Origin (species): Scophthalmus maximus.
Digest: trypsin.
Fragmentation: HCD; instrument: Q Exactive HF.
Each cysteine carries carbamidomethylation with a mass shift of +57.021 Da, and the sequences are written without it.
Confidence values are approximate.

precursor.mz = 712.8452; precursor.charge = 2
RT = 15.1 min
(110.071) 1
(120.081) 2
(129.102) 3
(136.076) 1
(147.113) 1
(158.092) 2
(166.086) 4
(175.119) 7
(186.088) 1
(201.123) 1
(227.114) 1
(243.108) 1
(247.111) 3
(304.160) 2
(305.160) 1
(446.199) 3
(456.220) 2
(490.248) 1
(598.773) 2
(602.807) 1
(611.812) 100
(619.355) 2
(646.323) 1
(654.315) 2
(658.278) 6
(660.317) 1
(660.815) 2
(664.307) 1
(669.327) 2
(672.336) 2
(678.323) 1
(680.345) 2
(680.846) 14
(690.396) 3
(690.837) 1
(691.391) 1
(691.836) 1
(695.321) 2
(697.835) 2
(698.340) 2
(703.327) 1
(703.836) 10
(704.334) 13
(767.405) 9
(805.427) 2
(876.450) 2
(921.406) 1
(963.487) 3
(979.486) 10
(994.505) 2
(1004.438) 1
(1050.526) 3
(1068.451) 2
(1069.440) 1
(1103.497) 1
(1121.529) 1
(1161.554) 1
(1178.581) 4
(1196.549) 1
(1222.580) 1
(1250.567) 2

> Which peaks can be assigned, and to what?
175.12 y1
654.32 y6
767.41 y7
979.49 y9
490.25 y9++
611.81 y11++
669.33 y12++
446.20 b4
658.28 b6
1103.50 b11
1250.57 b12
158.09 y1-NH3
305.16 y2-NH3
602.81 y11-H2O++
660.32 y12-H2O++
660.82 y12-NH3++
703.84 prec-H2O++
704.33 prec-NH3++
456.22 N(deam)SRP internal
120.08 imm(F)

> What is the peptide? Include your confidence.
SN(deam)SRPDLASSSFR
Estimated confidence: 99%

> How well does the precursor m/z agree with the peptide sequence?
Theoretical m/z = 712.8419, thus error = +4.7 ppm.

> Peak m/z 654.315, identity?
At m/z 654.315: y6, corresponding to the last 6 residues (ASSSFR), charge 1+.

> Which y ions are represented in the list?
y1, y6, y7, y9, y11 and y12.